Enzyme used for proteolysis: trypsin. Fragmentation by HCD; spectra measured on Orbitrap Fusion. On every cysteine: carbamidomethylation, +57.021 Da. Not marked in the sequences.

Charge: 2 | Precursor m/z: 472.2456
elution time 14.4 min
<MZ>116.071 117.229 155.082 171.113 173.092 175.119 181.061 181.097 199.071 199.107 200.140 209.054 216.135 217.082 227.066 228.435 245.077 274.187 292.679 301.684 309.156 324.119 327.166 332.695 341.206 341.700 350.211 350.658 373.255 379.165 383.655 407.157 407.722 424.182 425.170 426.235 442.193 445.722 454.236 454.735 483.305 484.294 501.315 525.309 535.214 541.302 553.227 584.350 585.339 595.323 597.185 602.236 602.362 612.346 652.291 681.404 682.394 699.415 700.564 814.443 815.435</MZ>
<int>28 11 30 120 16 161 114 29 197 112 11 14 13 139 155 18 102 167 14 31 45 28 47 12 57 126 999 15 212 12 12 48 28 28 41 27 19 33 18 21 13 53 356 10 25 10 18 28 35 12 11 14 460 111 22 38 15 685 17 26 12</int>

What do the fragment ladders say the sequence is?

The precursor m/z of 472.2456 at charge 2+ translates to a neutral mass of 942.477 Da.

y ladder, read from the C-terminal end, beginning with water plus a proton (19.018):
y1 175.119: +156.101 = R
y2 274.187: +99.068 = V
y3 373.255: +99.068 = V
y4 501.315: +128.060 = Q
y5 602.362: +101.047 = T
y6 699.415: +97.053 = P
y7 814.443: +115.028 = D
From the end of the y ladder to the whole peptide (MH+): 129.04 = E

The matched sequence, EDPTQVVR, has a theoretical mass of 942.477 Da.

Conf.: almost certain, 99%
Annotated peaks: PT-CO internal 171.113, y1 175.119, PT-H2O internal 181.097, PT internal 199.107, a2 217.082, b2-H2O 227.066, b2 245.077, y2 274.187, y5-H2O++ 292.679, y5++ 301.684, PTQ-H2O internal 309.156, b3-H2O 324.119, PTQ internal 327.166, y6-H2O++ 341.206, y6-NH3++ 341.700, y6++ 350.211, y3 373.255, y7++ 407.722, b4-H2O 425.170, PTQV internal 426.235, DPTQ internal 442.193, y4-H2O 483.305, y4 501.315, b5-H2O 553.227, y5-H2O 584.350, y5-NH3 585.339, y5 602.362, b6-H2O 652.291, y6-H2O 681.404, y6-NH3 682.394, y6 699.415, y7 814.443